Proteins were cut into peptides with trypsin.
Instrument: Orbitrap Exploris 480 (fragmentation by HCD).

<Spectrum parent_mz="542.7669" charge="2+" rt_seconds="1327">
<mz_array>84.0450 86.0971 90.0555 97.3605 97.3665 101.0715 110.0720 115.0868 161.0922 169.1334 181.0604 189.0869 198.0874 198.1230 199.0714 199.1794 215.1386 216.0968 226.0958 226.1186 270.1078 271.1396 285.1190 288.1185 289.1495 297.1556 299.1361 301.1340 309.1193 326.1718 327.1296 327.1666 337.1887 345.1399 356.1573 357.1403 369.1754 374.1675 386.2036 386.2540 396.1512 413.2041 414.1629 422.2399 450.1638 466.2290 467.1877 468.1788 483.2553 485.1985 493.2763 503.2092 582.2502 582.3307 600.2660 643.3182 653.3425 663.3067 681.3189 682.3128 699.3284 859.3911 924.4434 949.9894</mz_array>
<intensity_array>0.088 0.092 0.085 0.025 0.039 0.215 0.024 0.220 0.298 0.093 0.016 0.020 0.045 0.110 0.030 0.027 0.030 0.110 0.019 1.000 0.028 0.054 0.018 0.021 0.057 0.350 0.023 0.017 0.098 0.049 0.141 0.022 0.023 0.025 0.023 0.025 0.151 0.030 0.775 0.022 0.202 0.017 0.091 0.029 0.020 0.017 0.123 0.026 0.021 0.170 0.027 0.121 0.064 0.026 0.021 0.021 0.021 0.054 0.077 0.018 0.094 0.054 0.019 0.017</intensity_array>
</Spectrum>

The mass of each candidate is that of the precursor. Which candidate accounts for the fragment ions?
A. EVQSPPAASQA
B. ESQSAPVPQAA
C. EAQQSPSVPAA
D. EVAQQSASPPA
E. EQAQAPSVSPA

B.

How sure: 99%
Fragment matches: 84.0450 = imm E-H2O, 90.0555 = y1, 101.0715 = imm Q, 161.0922 = y2, 189.0869 = a2, 199.0714 = b2-H2O, 271.1396 = y3-H2O, 289.1495 = y3, 297.1556 = internal PQA, 327.1296 = b3-H2O, 345.1399 = b3, 369.1754 = y4-NH3, 374.1675 = internal SQSA, 386.2036 = y4, 414.1629 = b4-H2O, 422.2399 = internal PVPQ, 485.1985 = b5-H2O, 493.2763 = internal PVPQA, 503.2092 = b5, 582.2502 = b6-H2O, 582.3307 = y6, 600.2660 = b6, 681.3189 = b7-H2O, 682.3128 = b7-NH3, 699.3284 = b7, 924.4434 = b9